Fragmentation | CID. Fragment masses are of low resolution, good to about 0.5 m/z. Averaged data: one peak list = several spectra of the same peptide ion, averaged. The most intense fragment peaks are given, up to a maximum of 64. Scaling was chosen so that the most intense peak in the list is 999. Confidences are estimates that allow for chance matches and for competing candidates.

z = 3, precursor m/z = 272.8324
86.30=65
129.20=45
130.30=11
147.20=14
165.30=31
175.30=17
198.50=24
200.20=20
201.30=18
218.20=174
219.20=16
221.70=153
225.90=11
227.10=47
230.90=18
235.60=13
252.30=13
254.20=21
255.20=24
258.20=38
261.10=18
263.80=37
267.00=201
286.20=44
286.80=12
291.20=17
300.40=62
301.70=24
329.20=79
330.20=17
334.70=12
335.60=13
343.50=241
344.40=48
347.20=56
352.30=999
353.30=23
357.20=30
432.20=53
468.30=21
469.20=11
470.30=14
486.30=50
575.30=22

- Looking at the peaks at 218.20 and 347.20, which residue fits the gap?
  The distance between the peaks is 129.00, which fits the residue mass of glutamate (E), 129.04.

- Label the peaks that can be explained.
  m/z 218.20: y2+
m/z 347.20: y3+
m/z 575.30: y5+
m/z 352.30: y6++
m/z 357.20: b3+
m/z 300.40: b5++
m/z 129.20: y1-H2O+
m/z 200.20: y2-H2O+
m/z 221.70: y4-H2O++
m/z 343.50: y6-H2O++ or y6-NH3++
m/z 267.00: precursor-H2O+++

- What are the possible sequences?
  IKDIEAK
Posterior probability: 0.99
Other contenders: nothing close